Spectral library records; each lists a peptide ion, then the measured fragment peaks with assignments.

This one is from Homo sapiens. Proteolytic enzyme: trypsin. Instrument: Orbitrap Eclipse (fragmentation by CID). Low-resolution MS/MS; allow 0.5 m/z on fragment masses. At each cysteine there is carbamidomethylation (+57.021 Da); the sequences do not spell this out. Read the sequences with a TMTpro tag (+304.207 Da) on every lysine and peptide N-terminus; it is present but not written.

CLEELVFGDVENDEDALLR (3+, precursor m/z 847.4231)
288.2 119 y2
401.3 171 y3
418.9 114 b4^2
451.3 120
475.4 328 b5^2
524.9 823 b6^2
538.3 114
587.3 119 y5
598.4 412 b7^2
604.3 87
625.3 75
627.0 194 b8^2
660.7 235
664.3 94 y12-18^2
673.4 89 y12^2
677.4 90
684.5 155 b9^2
716.5 76 y6
725.3 599
726.0 193
734.1 630 b10^2
738.5 99
747.0 328 y13^2
748.1 94
782.0 999
786.6 111
789.6 96 b11-18^2
796.6 90 y14^2
798.6 164 b11^2
812.3 100
829.5 430
830.4 257
831.5 117
832.6 121
836.4 151 b4
891.0 74
945.4 349 y8
946.5 182 y8 isotope
949.5 255 b5
950.6 96 b5 isotope
1021.4 96
1022.3 75
1048.5 720 b6
1049.5 322 b6 isotope
1050.6 77
1057.4 104 y9-17
1058.5 73 y9-17 isotope
1061.7 84
1070.8 486 b16^2
1071.5 90
1074.5 519 y9
1075.5 265 y9 isotope
1092.4 82
1118.6 105
1127.3 559 b17^2
1128.1 94
1183.6 195 b18^2
1184.2 332
1195.6 261 b7
1196.6 103 b7 isotope
1345.6 167 y12
1346.6 84 y12 isotope
1367.7 93 b9
1492.7 106 y13
Match confidence: almost certain

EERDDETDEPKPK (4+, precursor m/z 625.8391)
417.6 55
434.2 129 b1
451.3 161 y1
452.3 90
461.4 54
475.3 303 b5^2 or y7^3
518.1 42
525.9 54
533.4 45
539.5 303 y4^2 or b6^2
540.3 47
548.3 159 y2
549.3 36 y2 isotope
572.8 75
576.2 37
580.3 96
581.4 58
583.4 36
593.6 112
594.2 84
595.0 239
603.9 341 y5^2
605.1 45
607.4 40
608.4 49
609.3 48
613.8 117
616.6 64
639.0 64
646.6 56
647.8 717 b8^2
648.9 56
651.7 150
689.8 284 y12^3
690.5 79
703.5 66
704.3 34
712.1 272 y7^2 or b9^2
712.9 76
717.3 47
756.7 35
758.0 119
767.5 62
774.6 45
775.7 90
776.4 255 y8^2
777.1 145
780.7 580
781.7 734
782.6 999
783.5 132
790.2 45
791.2 59
792.3 34
833.9 43 y9^2
1088.5 36
1089.5 73
1090.5 91
1091.5 53
1092.5 79
1093.6 89
1094.5 150
1095.5 117
1096.5 111
Match confidence: almost certain